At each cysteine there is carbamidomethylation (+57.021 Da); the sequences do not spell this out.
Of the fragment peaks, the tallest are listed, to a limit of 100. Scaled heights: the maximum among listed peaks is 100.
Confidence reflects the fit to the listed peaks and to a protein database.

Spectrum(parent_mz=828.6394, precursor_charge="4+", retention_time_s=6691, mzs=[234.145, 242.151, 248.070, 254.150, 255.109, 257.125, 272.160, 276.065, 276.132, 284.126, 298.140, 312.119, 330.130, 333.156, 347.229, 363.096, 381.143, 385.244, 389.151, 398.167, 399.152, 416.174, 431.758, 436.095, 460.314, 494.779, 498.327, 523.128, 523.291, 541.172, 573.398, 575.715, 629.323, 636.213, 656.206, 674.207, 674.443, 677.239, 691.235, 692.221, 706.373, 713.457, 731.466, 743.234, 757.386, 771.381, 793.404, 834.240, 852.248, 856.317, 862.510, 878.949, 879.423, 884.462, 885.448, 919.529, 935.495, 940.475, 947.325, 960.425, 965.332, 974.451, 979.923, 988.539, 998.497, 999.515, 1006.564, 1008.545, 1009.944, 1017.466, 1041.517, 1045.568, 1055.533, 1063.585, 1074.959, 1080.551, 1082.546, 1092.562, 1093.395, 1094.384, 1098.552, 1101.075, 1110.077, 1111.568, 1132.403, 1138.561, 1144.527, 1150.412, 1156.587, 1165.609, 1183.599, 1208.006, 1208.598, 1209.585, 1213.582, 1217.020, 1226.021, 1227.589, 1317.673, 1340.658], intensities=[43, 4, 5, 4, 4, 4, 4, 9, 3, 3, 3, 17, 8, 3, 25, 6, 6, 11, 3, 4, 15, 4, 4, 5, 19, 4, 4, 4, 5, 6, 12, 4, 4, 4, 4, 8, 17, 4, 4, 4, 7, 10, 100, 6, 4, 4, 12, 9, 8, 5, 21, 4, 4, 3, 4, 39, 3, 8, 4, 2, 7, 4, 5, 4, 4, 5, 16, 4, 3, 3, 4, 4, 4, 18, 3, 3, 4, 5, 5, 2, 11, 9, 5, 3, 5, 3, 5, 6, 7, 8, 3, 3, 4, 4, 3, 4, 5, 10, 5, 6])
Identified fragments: 234.145 y2 | 347.229 y3 | 460.314 y4 | 573.398 y5 | 674.443 y6 | 731.466 y7 | 862.510 y8 | 431.758 y8^2 | 919.529 y9 | 1006.564 y10 | 1063.585 y11 | 1110.077 y23^2 | 330.130 b3 | 692.221 b6 | 852.248 b7 | 965.332 b8 | 1093.395 b9 | 1150.412 b10 | 713.457 y7-H2O | 494.779 y10-H2O^2 | 1045.568 y11-H2O | 523.291 y11-H2O^2 | 1317.673 y15-H2O | 878.949 y19-NH3^2 | 935.495 y20-NH3^2 | 999.515 y21-NH3^2 | 1101.075 y23-H2O^2 | 312.119 b3-H2O | 399.152 b4-H2O | 674.207 b6-H2O | 834.240 b7-H2O | 947.325 b8-H2O | 1132.403 b10-H2O | 979.923 b17-H2O^2 | 1217.020 b24-NH3^2 | 242.151 internal IQ | 248.070 internal SC | 254.150 internal GTL-H2O | 272.160 internal GTL | 276.065 internal CD | 276.132 internal FQ | 333.156 internal QGF | 363.096 internal SCD | 385.244 internal GTLL | 389.151 internal DCI | 436.095 internal CDC | 523.128 internal SCDC
Proposed sequence: EAESCDCIQGFQLTHSLGGGTGSGMGTLLISK
Probability correct: 0.50
Could also be: EAESCDCLQGFQLTHSLGGGTGSGMGTLLISK (confidence 0.50)
Precursor neutral mass: 3310.528 Da

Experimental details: This one is from Nematostella vectensis. Digested with trypsin. Acquired on Q Exactive with HCD.